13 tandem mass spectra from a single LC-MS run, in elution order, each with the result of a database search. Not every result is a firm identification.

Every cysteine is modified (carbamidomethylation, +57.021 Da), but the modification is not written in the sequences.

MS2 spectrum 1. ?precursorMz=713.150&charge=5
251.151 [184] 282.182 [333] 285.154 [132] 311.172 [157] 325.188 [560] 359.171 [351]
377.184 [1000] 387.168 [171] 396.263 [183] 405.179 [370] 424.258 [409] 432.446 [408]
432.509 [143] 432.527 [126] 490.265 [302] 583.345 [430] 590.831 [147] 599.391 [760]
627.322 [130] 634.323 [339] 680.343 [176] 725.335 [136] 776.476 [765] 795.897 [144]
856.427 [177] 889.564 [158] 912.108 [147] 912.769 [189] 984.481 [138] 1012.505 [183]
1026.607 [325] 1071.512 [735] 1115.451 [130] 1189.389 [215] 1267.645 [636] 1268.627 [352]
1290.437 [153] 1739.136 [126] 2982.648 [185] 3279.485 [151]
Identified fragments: y5 = 490.27, y6 +H = 627.32, y8 +TQ = 856.43, y9 +Q = 984.48, y10 +S = 1071.51, y12 +PV = 1267.65, y12++ = 634.32, b3 +LNP = 325.19, b4 +V = 424.26, a4 = 396.26, NPV internal = 311.17, PGSY internal = 405.18
ID: LNPVPGSYPTQSCHPHLSPSHPVSQTQHASGQK isolated at M+1
Estimated confidence: 90%
Precursor neutral mass: 3560.714 Da (M+1 peak) | Order not fixed by the main ion series: L1-P3, P5-H21, P22-V23, T26-Q27, A29-K33

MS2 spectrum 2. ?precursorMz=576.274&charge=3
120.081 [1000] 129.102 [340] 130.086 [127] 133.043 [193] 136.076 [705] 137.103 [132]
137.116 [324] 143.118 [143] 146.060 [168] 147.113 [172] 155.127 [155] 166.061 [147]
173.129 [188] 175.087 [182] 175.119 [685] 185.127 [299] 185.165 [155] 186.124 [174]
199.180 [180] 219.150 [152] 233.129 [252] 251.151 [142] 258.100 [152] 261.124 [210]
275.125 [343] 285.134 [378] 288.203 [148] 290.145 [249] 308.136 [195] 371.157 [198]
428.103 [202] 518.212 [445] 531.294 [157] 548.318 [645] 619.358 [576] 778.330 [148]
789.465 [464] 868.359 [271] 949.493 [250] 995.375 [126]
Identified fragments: y1 +R = 175.12, y2 +I = 288.20, y4 +PY = 548.32, y5 +A = 619.36, y7 +GI = 789.47, y8 +C = 949.49, b2 +HH = 275.13, b4 +NQ(deam) = 518.21, b5++ +P = 308.14, b6 +Y = 778.33, b8 +CG = 995.38, y4-NH3 = 531.29, b3-H2O = 371.16, IA internal = 185.13, PY-CO internal = 233.13, PY internal = 261.12, Imm-C(cam) = 133.04, Imm-Y = 136.08
ID: HHNQ(deam)PYCGIAPYIR
Estimated confidence: 50%
Competing matches: HHN(deam)QPYCGIAPYIR (prob. 45%)
Same sequence; the site is what is uncertain.
Precursor neutral mass: 1725.800 Da

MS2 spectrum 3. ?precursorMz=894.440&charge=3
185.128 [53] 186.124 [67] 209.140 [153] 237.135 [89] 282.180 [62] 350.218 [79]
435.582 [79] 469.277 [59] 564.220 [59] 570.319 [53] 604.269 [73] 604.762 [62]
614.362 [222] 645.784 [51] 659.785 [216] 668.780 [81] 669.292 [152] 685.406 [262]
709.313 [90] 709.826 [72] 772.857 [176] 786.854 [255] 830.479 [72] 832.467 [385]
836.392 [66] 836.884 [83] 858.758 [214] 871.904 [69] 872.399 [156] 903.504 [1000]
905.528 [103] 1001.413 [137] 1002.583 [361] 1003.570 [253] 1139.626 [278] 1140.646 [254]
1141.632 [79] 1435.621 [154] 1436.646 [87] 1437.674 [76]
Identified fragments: y6 = 614.36, y7 +A = 685.41, y8 +F = 832.47, y9 +A = 903.50, y11 +HV = 1139.63, y11++ = 570.32, y3-H2O++ = 186.12, y4-NH3 = 469.28, VH-CO internal = 209.14, VH internal = 237.14, API internal = 282.18
ID: (ac)-CTYRPAMEGPHTVHVAFAGAPITR
Estimated confidence: 90%
Precursor neutral mass: 2680.298 Da | Order not fixed by the main ion series: C1-V13, H14-V15, G19-R24

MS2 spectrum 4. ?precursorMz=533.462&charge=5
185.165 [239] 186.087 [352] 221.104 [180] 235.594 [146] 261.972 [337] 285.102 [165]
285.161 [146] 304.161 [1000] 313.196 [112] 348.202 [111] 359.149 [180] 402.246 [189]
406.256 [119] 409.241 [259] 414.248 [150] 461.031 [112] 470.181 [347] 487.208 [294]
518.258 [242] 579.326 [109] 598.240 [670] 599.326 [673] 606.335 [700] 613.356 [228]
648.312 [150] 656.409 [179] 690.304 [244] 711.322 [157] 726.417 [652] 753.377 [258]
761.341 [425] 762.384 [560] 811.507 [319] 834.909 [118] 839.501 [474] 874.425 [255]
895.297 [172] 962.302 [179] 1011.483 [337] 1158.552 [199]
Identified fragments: y2 +ER = 304.16, y4 +VD = 518.26, y6 +GD = 690.30, y7 +A = 761.34, y8 +L = 874.43, y9 +H = 1011.48, y11++ +HF = 648.31, y14++ +YPI = 834.91, b2 +HM(ox) = 285.10, b4 +GQ = 470.18, b4++ = 235.59, b5 +Q = 598.24, b6 +L = 711.32, b2-CH4SO = 221.10, GQ internal = 186.09, PIH internal = 348.20
ID: HM(ox)GQQLVGQYPIHFHLAGDVDER
Estimated confidence: 99%
Precursor neutral mass: 2662.274 Da | Order not fixed by the main ion series: H1-M2, G3-Q4, V7-Q9, Y10-I12, H13-F14, G18-D19, V20-D21, E22-R23

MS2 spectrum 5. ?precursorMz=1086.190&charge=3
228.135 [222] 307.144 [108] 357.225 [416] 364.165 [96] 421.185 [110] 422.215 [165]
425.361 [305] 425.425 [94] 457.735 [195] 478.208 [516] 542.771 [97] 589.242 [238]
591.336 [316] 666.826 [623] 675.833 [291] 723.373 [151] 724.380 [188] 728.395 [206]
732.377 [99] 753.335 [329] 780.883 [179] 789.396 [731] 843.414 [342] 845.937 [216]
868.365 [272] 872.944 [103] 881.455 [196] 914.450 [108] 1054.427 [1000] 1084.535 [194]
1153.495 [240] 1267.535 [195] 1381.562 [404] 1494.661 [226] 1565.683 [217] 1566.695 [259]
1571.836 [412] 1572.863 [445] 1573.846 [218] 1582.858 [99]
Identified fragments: y2 +CK = 307.14, y3 +G = 364.17, y4 +G = 421.19, y5 +G = 478.21, y7 +FQ = 753.34, y8 +D = 868.37, y10 +GE = 1054.43, y11 +V = 1153.50, y12 +N = 1267.54, y14 +LN = 1494.66, y15 +A = 1565.68, b3 +SLR = 357.23, b5 +PH = 591.34, b6 +H = 728.40, b7 +D = 843.41, b7++ = 422.22, b8 +A = 914.45, b8++ = 457.74, b12++ = 675.83, b13++ +I = 732.38, b14++ +N = 789.40, b15++ +I = 845.94, b16++ +A = 881.46, y6-NH3 = 589.24, b10-H2O = 1084.54, b10-H2O++ = 542.77, b12-H2O++ = 666.83, b13-H2O++ = 723.37, b14-NH3++ = 780.88, b16-NH3++ = 872.94, IN internal = 228.14, y15 13C = 1566.70
ID: SLRPHHDASTFTINIALNNVGEDFQGGGCK isolated at M+1
Estimated confidence: 85%
Competing matches: another sequence or form (prob. 15%)
Precursor neutral mass: 3255.548 Da (M+1 peak) | Order not fixed by the main ion series: S1-R3, P4-H5, S9-T12, L17-N18, G21-E22, F24-Q25, C29-K30

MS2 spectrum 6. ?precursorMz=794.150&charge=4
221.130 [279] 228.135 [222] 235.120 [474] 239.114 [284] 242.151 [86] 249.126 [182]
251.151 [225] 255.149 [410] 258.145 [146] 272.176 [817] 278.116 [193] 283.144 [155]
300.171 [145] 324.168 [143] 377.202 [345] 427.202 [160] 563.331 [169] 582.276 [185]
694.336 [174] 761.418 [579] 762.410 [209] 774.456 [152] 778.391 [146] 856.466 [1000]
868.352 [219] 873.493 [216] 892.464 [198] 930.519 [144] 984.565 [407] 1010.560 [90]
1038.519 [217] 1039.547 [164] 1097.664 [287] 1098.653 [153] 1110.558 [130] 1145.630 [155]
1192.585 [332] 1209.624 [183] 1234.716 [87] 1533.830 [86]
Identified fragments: y7 = 856.47, y8 +K = 984.57, y9 +L = 1097.66, y10 +H = 1234.72, y13 +N(deam)SP = 1533.83, y15++ +LV = 873.49, y16++ +N = 930.52, b2 +WI = 300.17, b5 +QEH = 694.34, a2 = 272.18
ID: WIQEHPECAYNLVN(deam)SPHLKPAWVLDR
Estimated confidence: 85%
Competing matches: another sequence or form (prob. 15%)
Precursor neutral mass: 3172.571 Da | Order not fixed by the main ion series: W1-I2, Q3-H5, P6-Y10, L12-V13, N14-P16, P20-R26

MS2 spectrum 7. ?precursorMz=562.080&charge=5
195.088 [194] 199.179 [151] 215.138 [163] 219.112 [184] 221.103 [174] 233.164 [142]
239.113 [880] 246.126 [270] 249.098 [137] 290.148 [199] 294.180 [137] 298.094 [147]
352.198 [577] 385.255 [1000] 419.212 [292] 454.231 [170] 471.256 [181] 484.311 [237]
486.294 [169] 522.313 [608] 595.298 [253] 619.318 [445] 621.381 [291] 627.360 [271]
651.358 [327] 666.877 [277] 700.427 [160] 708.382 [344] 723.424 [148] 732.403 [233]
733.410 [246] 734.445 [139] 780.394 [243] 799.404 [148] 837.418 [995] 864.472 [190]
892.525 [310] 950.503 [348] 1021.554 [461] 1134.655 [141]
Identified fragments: y3 +PIR = 385.26, y4 +H = 522.31, y5 +E = 651.36, y6 +E = 780.39, y7 +G = 837.42, y7++ = 419.21, y8 +L = 950.50, b4 = 471.26, b4-NH3 = 454.23
ID: IKDNIN(deam)CLFQHCIQALGEEHPIR
Estimated confidence: 35%
Competing matches: IKDNINCLFQ(deam)HCIQALGEEHPIR (prob. 25%); IKDNINCLFQHCIQ(deam)ALGEEHPIR (prob. 15%); IKDNINCLFQHCIQALGEEHPIR isolated at M+1 (prob. 10%); another sequence or form (prob. 15%)
Precursor neutral mass: 2805.364 Da

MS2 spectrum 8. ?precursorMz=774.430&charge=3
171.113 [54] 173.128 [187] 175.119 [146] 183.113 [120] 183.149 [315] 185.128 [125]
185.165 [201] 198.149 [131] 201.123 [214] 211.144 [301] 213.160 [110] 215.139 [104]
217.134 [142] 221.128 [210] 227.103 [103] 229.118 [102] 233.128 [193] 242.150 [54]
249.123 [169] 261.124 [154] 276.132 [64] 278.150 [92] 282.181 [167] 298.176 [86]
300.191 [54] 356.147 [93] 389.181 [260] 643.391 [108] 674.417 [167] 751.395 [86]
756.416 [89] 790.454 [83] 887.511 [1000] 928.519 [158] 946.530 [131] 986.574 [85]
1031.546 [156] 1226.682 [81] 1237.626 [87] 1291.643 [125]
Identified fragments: y1 +R = 175.12, y6 = 643.39, y7 +F = 790.45, y8 +P = 887.51, y9 +V = 986.57, b2 +PL = 211.14, b3 +S = 298.18, b9 = 946.53, b9-H2O = 928.52, a2 = 183.15, AVA internal = 242.15, PYQ internal = 389.18
ID: PLSPLHSLTPYQVPFNAVALR isolated at M+1
Estimated confidence: 85%
Competing matches: PLSPLHSLTPYQ(deam)VPFNAVALR (prob. 5%)
Deamidation and a 13C precursor both add about 1 Da.
Precursor neutral mass: 2320.268 Da (M+1 peak) | Order not fixed by the main ion series: P1-L2, P4-T9, P10-Q12, N16-L20

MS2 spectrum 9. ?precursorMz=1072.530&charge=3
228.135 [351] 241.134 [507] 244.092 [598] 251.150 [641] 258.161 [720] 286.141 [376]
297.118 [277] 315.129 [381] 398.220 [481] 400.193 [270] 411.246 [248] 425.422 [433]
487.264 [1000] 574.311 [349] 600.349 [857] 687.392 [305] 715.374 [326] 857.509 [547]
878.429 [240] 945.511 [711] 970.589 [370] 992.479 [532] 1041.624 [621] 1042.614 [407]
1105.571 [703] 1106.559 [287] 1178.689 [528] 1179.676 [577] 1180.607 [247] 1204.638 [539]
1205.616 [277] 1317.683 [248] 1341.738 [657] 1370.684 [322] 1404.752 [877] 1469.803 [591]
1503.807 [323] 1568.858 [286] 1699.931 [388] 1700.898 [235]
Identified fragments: y3 +HVR = 411.25, y4 +Y = 574.31, y5 +L = 687.39, y7 +GL = 857.51, y8 +L = 970.59, y9 +A = 1041.62, y10 +H = 1178.69, y11 +Y = 1341.74, y12 +Q = 1469.80, y13 +V = 1568.86, y14 +M = 1699.93, b3 +WVN = 400.19, a2 = 258.16, NEA-H2O internal = 297.12, NEA internal = 315.13
ID: WVNEAQEAASSDNIMVQYHALGLLYHVR isolated at M+1
Estimated confidence: 80%
Competing matches: another sequence or form (prob. 20%)
Precursor neutral mass: 3214.568 Da (M+1 peak)

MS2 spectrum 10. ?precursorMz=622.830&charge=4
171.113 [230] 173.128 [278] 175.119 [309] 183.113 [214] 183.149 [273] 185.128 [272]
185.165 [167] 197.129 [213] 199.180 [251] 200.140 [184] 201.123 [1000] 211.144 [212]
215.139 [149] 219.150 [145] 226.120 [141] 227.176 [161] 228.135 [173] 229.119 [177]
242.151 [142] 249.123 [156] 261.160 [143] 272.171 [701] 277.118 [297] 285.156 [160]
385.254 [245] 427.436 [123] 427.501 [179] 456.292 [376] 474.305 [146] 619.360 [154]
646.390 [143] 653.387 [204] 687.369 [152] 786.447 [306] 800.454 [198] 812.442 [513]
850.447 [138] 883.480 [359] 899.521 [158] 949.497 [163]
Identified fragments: y1 +R = 175.12, y2 +P = 272.17, y3 +L = 385.25, y4 +A = 456.29, y8 = 812.44, y9 +A = 883.48, b2 +IP = 211.14, b6 = 653.39, b7 +F = 800.45, b8 +V = 899.52, a2 = 183.15, PISIEF internal = 687.37
ID: IPISIEFVFESGSAQAGGNQALPR
Estimated confidence: 90%
Precursor neutral mass: 2487.291 Da | Order not fixed by the main ion series: I1-P2, I3-E6, F9-Q15, G17-Q20

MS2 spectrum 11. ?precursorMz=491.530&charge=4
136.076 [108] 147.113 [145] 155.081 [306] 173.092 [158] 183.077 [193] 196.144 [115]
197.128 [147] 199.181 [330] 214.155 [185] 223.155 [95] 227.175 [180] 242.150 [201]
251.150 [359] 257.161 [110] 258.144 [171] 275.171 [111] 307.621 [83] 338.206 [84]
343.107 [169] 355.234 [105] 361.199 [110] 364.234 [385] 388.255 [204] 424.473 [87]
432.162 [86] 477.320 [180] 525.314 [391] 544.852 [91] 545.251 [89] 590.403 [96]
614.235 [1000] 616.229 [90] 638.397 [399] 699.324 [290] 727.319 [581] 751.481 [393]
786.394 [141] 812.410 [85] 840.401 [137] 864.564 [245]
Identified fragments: y1 +K = 147.11, y2 +Q = 275.17, y3 +L = 388.26, y4 +H = 525.31, y5 +L = 638.40, y6 +L = 751.48, y7 +L = 864.56, y2-H2O = 257.16, y2-NH3 = 258.14, b2-H2O = 183.08, b3-H2O = 343.11, b5-H2O = 614.24, b5-H2O++ = 307.62, b6-H2O = 727.32, b7-H2O = 840.40, a2 = 173.09, LI-CO internal = 199.18, IQ-CO internal = 214.16, LH-CO internal = 223.16, LI internal = 227.18, IQ internal = 242.15, LH internal = 251.15, LIQ internal = 355.23, LLH internal = 364.23, CDR internal = 432.16, LLLH internal = 477.32, CDRL internal = 545.25
ID: EACDRLIQLLLLHLQK
Estimated confidence: 90%
Precursor neutral mass: 1962.091 Da | Order not fixed by the main ion series: E1-L9

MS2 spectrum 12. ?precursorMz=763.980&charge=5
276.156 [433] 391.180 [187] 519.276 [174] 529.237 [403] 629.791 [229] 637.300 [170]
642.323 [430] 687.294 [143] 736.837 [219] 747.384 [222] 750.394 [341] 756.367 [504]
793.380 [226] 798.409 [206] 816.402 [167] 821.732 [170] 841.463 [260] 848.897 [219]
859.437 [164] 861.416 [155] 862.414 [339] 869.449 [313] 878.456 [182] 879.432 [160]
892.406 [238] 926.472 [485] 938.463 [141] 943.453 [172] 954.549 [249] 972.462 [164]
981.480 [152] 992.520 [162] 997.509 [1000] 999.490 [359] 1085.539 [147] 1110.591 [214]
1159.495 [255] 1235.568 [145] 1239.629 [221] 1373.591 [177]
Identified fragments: y2 +EK = 276.16, y3 +D = 391.18, y4 +K = 519.28, y6 +VE = 747.38, y7 +D = 862.41, y8 +H = 999.49, y9 +C = 1159.50, y10++ +V = 629.79, y11 +D = 1373.59, y11++ = 687.29, y12++ +V = 736.84, y13++ +I = 793.38, b4 = 529.24, b5 +I = 642.32, b6 +N = 756.37, b7 +I = 869.45, b8 +G = 926.47, b9 +A = 997.51, b10 +L = 1110.59, b11 +E = 1239.63, b17++ = 938.46, y8-H2O = 981.48, y14-H2O++ = 848.90
ID: DYIHINIGALELSANHNILQ(deam)IVDVCHDVEKDEK
Estimated confidence: 45%
Competing matches: DYIHINIGALELSANHN(deam)ILQIVDVCHDVEKDEK (prob. 20%); DYIHINIGALELSANHNILQIVDVCHDVEKDEK isolated at M+1 (prob. 15%); DYIHINIGALELSAN(deam)HNILQIVDVCHDVEKDEK (prob. 15%)
Precursor neutral mass: 3814.864 Da

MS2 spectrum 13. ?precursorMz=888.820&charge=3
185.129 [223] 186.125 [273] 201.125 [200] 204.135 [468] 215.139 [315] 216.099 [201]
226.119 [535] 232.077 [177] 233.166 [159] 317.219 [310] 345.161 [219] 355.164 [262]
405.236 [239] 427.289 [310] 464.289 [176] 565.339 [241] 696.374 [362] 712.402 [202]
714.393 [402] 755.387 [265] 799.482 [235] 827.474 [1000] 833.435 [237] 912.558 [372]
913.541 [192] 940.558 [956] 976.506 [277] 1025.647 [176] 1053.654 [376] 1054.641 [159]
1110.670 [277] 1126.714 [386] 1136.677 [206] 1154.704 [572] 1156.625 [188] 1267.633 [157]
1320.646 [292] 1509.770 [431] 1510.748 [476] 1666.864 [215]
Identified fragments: y2 +GK = 204.14, y3 +L = 317.22, y4 +F = 464.29, y5 +T = 565.34, y6 +F = 712.40, y13 = 1509.77, y13++ = 755.39, b7 = 714.39, b8 +L = 827.47, b9 +L = 940.56, b10 +L = 1053.65, b11 +T = 1154.70, y2-H2O = 186.13, y11-NH3 = 1267.63, b7-H2O = 696.37, b8-H2O++ = 405.24, b11-H2O = 1136.68, a8 = 799.48, a10 = 1025.65, VT internal = 201.13, LT internal = 215.14, TN internal = 216.10, PQ internal = 226.12, PQE internal = 355.16
ID: RVTNVGSLLLTPQENESLFTFLGK isolated at M+1
Estimated confidence: 90%
Precursor neutral mass: 2663.438 Da (M+1 peak) | Order not fixed by the main ion series: R1-S7, P12-L18, G23-K24

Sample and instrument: Species of origin: Homo sapiens. Peptides were produced with trypsin as the protease. Method used for fragmentation: HCD.